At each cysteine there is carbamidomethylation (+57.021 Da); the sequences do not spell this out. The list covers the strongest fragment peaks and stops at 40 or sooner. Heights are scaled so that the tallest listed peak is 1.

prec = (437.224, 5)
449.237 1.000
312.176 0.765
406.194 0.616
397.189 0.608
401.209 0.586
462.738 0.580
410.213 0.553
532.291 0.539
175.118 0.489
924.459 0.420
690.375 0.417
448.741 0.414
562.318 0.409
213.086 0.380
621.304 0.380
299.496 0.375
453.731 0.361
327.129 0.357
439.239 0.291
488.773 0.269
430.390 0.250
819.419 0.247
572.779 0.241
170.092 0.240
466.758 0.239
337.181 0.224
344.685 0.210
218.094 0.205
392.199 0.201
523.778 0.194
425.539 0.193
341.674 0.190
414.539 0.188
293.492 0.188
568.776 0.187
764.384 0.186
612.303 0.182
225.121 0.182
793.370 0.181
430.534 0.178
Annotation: 175.118 is y1 | 213.086 is internal PD | 225.121 is y3++ | 312.176 is y2 | 327.129 is internal PDN | 337.181 is y5-NH3++ | 392.199 is b4-H2O | 397.189 is b7-H2O++ | 401.209 is y6-H2O++ | 406.194 is b7++ | 410.213 is b4 | 449.237 is y3 | 453.731 is b8-H2O++ | 462.738 is b8++ | 466.758 is y7++ | 523.778 is y8++ | 562.318 is y4 | 568.776 is b10++ | 572.779 is y9-NH3++ | 621.304 is y10-NH3++ | 690.375 is y5 | 793.370 is b7-H2O | 819.419 is y6 | 924.459 is b8
Top hit: SKGHYHTIPDNLEQLHHR
Match probability: 99%
Chemical formula: C95H144N32O28
Cleavages seen: 11 of 17
Neutral mass: 2181.084 Da
Residues the ladder does not order: S1-H4, Y5-T7, P9-D10

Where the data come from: organism=Mus musculus. The protein sample was treated with trypsin for digestion. Acquired on Orbitrap Fusion Lumos with HCD.